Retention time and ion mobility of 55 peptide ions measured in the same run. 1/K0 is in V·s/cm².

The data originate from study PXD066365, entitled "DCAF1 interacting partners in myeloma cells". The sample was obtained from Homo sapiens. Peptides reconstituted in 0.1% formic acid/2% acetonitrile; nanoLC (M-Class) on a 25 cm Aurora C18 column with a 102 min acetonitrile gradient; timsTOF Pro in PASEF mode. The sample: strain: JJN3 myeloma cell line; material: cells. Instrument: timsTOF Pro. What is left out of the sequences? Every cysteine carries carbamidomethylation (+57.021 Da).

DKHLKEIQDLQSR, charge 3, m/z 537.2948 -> 1/K0 0.773, RT 39.3 min
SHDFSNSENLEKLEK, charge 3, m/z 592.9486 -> 1/K0 0.870, RT 47.9 min
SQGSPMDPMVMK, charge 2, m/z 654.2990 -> 1/K0 0.915, RT 59.7 min
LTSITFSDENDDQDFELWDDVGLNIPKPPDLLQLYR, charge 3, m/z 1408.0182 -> 1/K0 1.214, RT 115.8 min
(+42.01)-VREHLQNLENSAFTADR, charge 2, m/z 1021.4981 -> 1/K0 1.160, RT 104.6 min
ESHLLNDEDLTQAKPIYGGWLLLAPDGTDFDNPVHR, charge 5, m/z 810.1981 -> 1/K0 1.013, RT 104.0 min
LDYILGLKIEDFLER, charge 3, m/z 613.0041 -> 1/K0 0.847, RT 108.8 min
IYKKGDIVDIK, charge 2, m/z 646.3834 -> 1/K0 0.961, RT 40.4 min
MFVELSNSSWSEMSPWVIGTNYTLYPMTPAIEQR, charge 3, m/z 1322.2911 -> 1/K0 1.173, RT 115.3 min
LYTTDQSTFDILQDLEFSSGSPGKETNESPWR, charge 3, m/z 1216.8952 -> 1/K0 1.126, RT 107.6 min
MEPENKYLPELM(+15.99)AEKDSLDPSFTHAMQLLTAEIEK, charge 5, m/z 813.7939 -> 1/K0 0.997, RT 108.8 min
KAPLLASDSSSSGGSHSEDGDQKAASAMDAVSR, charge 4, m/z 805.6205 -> 1/K0 0.991, RT 52.3 min
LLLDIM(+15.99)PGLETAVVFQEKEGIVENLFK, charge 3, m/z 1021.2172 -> 1/K0 1.071, RT 113.5 min
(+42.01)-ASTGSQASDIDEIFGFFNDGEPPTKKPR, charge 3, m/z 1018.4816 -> 1/K0 1.098, RT 105.7 min
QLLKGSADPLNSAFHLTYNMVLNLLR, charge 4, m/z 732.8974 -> 1/K0 0.850, RT 117.3 min
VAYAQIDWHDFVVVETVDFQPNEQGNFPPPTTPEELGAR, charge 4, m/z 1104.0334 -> 1/K0 1.158, RT 110.0 min
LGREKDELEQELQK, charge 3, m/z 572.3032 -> 1/K0 0.813, RT 48.7 min
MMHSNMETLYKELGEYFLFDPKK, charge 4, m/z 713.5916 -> 1/K0 0.924, RT 104.8 min
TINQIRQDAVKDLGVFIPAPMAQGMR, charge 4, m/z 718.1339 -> 1/K0 0.870, RT 101.1 min
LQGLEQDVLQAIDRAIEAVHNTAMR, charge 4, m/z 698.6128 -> 1/K0 0.919, RT 117.4 min
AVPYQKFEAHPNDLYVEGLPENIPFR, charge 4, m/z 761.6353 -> 1/K0 0.986, RT 94.7 min
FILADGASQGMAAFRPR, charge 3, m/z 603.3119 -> 1/K0 0.895, RT 85.0 min
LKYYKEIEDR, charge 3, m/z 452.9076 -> 1/K0 0.760, RT 39.7 min
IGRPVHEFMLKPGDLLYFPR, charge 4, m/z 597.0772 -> 1/K0 0.903, RT 91.8 min
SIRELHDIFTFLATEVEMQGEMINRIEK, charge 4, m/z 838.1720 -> 1/K0 0.983, RT 116.7 min
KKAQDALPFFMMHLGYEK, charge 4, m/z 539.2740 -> 1/K0 0.860, RT 87.6 min
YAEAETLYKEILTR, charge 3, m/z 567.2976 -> 1/K0 0.836, RT 87.8 min
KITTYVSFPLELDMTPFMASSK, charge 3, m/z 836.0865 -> 1/K0 0.940, RT 108.5 min
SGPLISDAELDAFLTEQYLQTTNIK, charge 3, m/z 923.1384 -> 1/K0 1.124, RT 112.5 min
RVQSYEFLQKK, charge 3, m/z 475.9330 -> 1/K0 0.757, RT 39.5 min
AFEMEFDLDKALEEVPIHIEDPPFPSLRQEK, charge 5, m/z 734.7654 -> 1/K0 0.983, RT 110.7 min
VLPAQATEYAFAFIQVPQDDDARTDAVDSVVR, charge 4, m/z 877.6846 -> 1/K0 1.066, RT 107.2 min
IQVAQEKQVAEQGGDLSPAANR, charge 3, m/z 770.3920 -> 1/K0 0.892, RT 55.5 min
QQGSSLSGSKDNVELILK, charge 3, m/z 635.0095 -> 1/K0 0.838, RT 65.0 min
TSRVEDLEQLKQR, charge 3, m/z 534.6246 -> 1/K0 0.795, RT 43.8 min
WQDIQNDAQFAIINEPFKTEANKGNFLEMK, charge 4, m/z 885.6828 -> 1/K0 1.042, RT 99.2 min
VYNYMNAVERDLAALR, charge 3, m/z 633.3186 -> 1/K0 0.874, RT 100.6 min
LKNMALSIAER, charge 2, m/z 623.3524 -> 1/K0 0.936, RT 54.2 min
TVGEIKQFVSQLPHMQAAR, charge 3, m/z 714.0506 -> 1/K0 0.956, RT 85.5 min
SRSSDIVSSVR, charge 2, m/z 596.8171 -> 1/K0 0.890, RT 36.7 min
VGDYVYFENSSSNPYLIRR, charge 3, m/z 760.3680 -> 1/K0 0.948, RT 82.7 min
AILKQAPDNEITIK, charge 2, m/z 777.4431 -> 1/K0 1.016, RT 57.5 min
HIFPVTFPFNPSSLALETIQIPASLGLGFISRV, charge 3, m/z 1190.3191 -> 1/K0 1.218, RT 119.0 min
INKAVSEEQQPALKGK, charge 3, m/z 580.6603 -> 1/K0 0.852, RT 33.2 min
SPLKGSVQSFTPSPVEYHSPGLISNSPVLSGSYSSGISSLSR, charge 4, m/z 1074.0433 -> 1/K0 1.065, RT 94.8 min
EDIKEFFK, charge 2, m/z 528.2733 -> 1/K0 0.842, RT 67.7 min
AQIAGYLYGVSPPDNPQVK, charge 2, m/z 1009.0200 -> 1/K0 1.162, RT 84.1 min
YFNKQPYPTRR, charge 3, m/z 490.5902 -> 1/K0 0.782, RT 33.7 min
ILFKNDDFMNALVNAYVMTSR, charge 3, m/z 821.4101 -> 1/K0 0.935, RT 110.3 min
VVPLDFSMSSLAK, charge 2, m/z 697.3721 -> 1/K0 0.965, RT 94.0 min
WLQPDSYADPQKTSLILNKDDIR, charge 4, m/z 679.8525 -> 1/K0 0.932, RT 85.6 min
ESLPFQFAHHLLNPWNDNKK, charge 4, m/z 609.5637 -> 1/K0 0.856, RT 93.1 min
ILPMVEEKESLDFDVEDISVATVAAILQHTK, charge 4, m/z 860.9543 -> 1/K0 1.063, RT 115.3 min
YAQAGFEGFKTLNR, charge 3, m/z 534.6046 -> 1/K0 0.826, RT 63.5 min
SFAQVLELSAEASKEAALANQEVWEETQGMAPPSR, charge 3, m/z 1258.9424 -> 1/K0 1.149, RT 112.4 min